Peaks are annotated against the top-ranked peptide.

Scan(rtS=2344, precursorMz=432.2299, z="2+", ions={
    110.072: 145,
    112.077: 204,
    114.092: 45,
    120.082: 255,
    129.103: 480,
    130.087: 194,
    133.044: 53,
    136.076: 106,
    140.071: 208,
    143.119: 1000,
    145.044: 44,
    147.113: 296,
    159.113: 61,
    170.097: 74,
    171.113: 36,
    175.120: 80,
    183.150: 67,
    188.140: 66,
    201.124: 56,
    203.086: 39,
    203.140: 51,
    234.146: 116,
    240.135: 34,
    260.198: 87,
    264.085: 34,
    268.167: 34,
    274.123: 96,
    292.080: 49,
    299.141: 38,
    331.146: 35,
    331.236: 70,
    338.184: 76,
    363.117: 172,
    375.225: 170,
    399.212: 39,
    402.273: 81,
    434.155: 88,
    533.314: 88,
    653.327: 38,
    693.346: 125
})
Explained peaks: y1 = 147.113, y2 = 260.198, y3 = 331.236, y4 = 402.273, y5 = 533.314, y6 = 693.346, b1 = 171.113, b2 = 331.146, y1-H2O = 129.103, y1-NH3 = 130.087, a1 = 143.119, int(MA) = 203.086, int(C(cam)M-CO) = 264.085, int(MAA) = 274.123, int(C(cam)M) = 292.080, int(C(cam)MA) = 363.117, int(C(cam)MAA) = 434.155, immonium C(cam) = 133.044
Peptide call: (cam)-LC(cam)MAALK 0.90
Mods: carbamidomethylation on the N-terminus and carbamidomethylation on C2
Matched intensity: 60%
Backbone bonds with an ion: 6 of 6
Observed mass: 862.445 Da
Order not fixed by the main ion series: none

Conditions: Organism: Equus caballus. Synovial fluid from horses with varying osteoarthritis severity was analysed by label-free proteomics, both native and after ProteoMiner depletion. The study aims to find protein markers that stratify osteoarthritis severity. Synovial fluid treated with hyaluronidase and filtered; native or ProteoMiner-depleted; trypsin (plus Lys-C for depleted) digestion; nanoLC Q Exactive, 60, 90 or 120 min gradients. Experimental condition: material: synovial fluid; extract: ProteoMiner depleted. The peptides come from proteins digested with trypsin. The measurements were made on Q Exactive.